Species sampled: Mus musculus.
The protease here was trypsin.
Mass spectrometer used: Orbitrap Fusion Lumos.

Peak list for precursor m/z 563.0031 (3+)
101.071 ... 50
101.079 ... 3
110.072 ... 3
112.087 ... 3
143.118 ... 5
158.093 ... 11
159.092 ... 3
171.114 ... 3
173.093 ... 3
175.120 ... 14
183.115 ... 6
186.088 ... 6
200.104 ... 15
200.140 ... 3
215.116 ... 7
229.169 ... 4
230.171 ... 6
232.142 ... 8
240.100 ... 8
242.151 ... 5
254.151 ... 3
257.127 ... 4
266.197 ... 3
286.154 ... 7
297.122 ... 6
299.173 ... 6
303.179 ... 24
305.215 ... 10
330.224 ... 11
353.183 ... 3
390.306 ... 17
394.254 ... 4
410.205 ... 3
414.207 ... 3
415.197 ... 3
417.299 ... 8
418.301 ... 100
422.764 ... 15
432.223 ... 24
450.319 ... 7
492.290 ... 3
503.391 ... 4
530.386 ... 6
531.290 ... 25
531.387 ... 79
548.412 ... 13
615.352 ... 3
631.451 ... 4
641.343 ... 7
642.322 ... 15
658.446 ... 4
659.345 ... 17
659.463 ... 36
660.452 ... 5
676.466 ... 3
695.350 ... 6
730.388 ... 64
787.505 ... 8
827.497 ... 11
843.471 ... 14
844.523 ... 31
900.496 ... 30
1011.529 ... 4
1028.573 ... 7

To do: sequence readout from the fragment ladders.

Neutral mass 1685.987 Da (precursor m/z 563.0031, 3+).

The y-ion series, read from the C-terminus, with a start of 19.018 (water plus a proton):
y1 175.120: +156.102 = R
y2 232.142: +57.022 = G
y3 303.179: +71.037 = A
y4 432.223: +129.044 = E
y5 531.290: +99.067 = V
y6 659.345: +128.055 = Q
y7 730.388: +71.043 = A
y8 843.471: +113.083 = L/I
y9 900.496: +57.025 = G
The whole peptide (MH+) lies 786.50 above the last y ion, matching a stretch of undetermined residues

b series read N-terminus first; origin at a proton (1.007):
b1 418.301: +417.294 = L/I with the terminal +304.21
b2 531.387: +113.086 = L/I
b4 787.505: +256.118 = possibly Q + Q
b5 844.523: +57.018 = G

That gives [TMTpro]-LL[256.118 Da]GLAQVEAGR; these steps do not settle the rest. Leu and Ile weigh the same, so both are written L.

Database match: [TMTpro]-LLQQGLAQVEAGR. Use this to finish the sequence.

- QQ: calculated 256.117, observed 256.118
Total: 1685.975 Da calculated, 1685.987 Da from the precursor.

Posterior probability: 0.99
Assigned peaks: 101.071 [immonium Q]; 112.087 [immonium R-NH3]; 143.118 [internal GL-CO]; 158.093 [y1-NH3]; 171.114 [internal GL]; 175.120 [y1]; 186.088 [internal QG]; 200.104 [internal AQ]; 215.116 [y2-NH3]; 232.142 [y2]; 242.151 [internal LQ]; 257.127 [internal QQ]; 286.154 [y3-NH3]; 299.173 [internal QGL]; 303.179 [y3]; 305.215 [intact tag]; 390.306 [a1]; 414.207 [y4-H2O]; 415.197 [y4-NH3]; 418.301 [b1]; 432.223 [y4]; 503.391 [a2]; 531.290 [y5]; 531.387 [b2]; 631.451 [a3]; 641.343 [y6-H2O]; 642.322 [y6-NH3]; 659.345 [y6]; 730.388 [y7]; 787.505 [b4]; 827.497 [b5-NH3]; 843.471 [y8]; 844.523 [b5]; 900.496 [y9]; 1011.529 [y10-NH3]